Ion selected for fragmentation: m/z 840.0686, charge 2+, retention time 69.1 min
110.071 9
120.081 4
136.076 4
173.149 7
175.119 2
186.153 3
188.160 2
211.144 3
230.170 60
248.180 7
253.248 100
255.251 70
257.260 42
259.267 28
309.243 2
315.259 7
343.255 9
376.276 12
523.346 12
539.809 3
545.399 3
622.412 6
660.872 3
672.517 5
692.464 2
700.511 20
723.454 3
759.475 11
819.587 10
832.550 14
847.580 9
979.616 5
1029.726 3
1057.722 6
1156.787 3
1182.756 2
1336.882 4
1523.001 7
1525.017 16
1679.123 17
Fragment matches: 376.276 -> y1 +K[TMT6plex]; 523.346 -> y2 +F; 622.412 -> y3 +V; 832.550 -> y5 +PL; 979.616 -> y6 +F; 1336.882 -> y7 +K[TMT6plex]; 343.255 -> b1 +[TMT6plex]-I; 700.511 -> b2 +K[TMT6plex]; 847.580 -> b3 +F; 1057.722 -> b5 +PL; 1156.787 -> b6 +V; 315.259 -> a1; 672.517 -> a2; 819.587 -> a3; 1029.726 -> a5; 1679.123 -> precursor; 120.081 -> imm(F); 230.170 -> whole tag
Best hit: [TMT6plex]-IK[TMT6plex]FPLVFK[TMT6plex] - firm, 99%
Modifications: a TMT 6/10/11-plex tag on the N-terminus, a TMT 6/10/11-plex tag on K2 and a TMT 6/10/11-plex tag on K8 | Calculated mass: 1678.1154 Da | Error: +4.3 ppm | Share of listed intensity explained: 38% | Backbone bonds with an ion: 6 of 7 | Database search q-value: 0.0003 | Measured neutral mass: 1678.123 Da

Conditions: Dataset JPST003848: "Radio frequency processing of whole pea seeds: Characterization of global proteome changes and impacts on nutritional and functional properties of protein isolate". The sample material stems from Lathyrus oleraceus subsp. oleraceus. The peptides result from digestion with trypsin. Data were collected on Q Exactive.